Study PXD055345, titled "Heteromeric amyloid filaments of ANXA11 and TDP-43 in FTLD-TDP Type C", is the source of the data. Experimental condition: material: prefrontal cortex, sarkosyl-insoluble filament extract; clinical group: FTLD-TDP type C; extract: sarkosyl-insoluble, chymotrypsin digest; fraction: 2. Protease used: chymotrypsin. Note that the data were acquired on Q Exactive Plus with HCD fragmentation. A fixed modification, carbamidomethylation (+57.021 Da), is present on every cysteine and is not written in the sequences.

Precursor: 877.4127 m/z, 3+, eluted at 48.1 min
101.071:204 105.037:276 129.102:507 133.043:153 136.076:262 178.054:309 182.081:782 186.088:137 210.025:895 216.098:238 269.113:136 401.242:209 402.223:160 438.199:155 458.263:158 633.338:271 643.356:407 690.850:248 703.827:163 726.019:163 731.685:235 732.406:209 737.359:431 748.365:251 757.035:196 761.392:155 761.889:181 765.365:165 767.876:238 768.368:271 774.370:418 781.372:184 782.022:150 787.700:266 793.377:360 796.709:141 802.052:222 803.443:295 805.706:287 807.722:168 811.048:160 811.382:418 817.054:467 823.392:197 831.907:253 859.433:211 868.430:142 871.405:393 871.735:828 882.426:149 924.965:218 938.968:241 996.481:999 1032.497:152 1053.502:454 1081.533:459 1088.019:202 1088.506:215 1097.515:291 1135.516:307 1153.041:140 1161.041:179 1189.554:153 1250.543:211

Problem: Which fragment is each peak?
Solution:
mz,ion
182.081,y1
438.199,y4
690.850,y12^2
748.365,y13^2
633.338,b5
732.406,b6
803.443,b7
402.223,b7^2
1135.516,b10
1250.543,b11
703.827,b12^2
767.876,b13^2
831.907,b14^2
882.426,b15^2
938.968,b16^2
996.481,b17^2
1053.502,b18^2
1161.041,b20^2
1189.554,b21^2
823.392,b14-NH3^2
1088.019,b19-H2O^2
1088.506,b19-NH3^2
871.405,precursor-H2O^3
871.735,precursor-NH3^3
186.088,int(QG)
216.098,int(SQ)
101.071,immonium Q
133.043,immonium C(cam)
136.076,immonium Y

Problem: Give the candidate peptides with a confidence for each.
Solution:
  RYLAEVACGDDRKQTIDNSQGAY, probability 0.99